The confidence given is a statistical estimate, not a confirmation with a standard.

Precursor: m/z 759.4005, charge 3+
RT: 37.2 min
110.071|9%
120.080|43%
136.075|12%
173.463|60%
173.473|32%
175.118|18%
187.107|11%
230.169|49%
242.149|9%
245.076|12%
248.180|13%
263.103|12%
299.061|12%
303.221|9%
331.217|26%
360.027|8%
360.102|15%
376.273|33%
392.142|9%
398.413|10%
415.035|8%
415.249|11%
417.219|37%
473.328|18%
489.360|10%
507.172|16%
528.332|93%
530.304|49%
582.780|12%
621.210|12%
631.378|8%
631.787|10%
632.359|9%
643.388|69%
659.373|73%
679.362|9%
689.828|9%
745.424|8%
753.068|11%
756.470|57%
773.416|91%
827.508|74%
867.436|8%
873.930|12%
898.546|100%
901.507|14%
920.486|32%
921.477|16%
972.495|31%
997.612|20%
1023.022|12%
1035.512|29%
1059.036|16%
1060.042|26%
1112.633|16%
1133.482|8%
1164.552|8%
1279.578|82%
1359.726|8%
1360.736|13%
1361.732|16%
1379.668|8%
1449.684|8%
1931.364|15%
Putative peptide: [TMT6plex]-NALMNFDEDVAAILLNQR
Estimated confidence: high
Mods: a TMT 6/10/11-plex tag on the N-terminus
Formula: C96[13C]4H163N26[15N]O31S
Calculated mass: 2275.1834 Da
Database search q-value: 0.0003
From protein: Histone transcription regulator 3 homolog (CTHT_0035880, G0S723)
Location: 492-509
Taxon: Chaetomium thermophilum
Observed mass: 2275.180 Da
Order taken from the database: N1-A2, N16-Q17
Annotated peaks:
mz,ion
120.080,Imm-F
175.118,y1
230.169,whole tag
242.149,int(VAA)
245.076,int(DE)
263.103,int(FD)
360.102,int(DED)
392.142,int(FDE)
415.249,b2
417.219,y3
507.172,int(FDED)
528.332,b3
530.304,y4
631.378,a4
643.388,y5
659.373,b4
745.424,a5
756.470,y6
773.416,b5
827.508,y7
898.546,y8
920.486,b6
997.612,y9
1035.512,b7
1112.633,y10
1164.552,b8
1279.578,b9
1449.684,b11

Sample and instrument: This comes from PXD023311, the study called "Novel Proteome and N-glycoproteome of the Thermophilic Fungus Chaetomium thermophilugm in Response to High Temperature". The sample derives from Thermochaetoides thermophila. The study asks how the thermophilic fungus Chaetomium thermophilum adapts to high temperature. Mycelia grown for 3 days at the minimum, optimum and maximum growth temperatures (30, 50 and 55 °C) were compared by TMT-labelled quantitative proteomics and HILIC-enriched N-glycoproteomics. Sample details: strain: CGMCC 3.17990; material: mycelium; medium: CCM medium; time: 3 days growth; temperature: 30, 50 and 55 °C mixed in one TMT set; fraction: 7. Protease for the digest: trypsin. Fragmentation was carried out by HCD, with Q Exactive Plus as the instrument.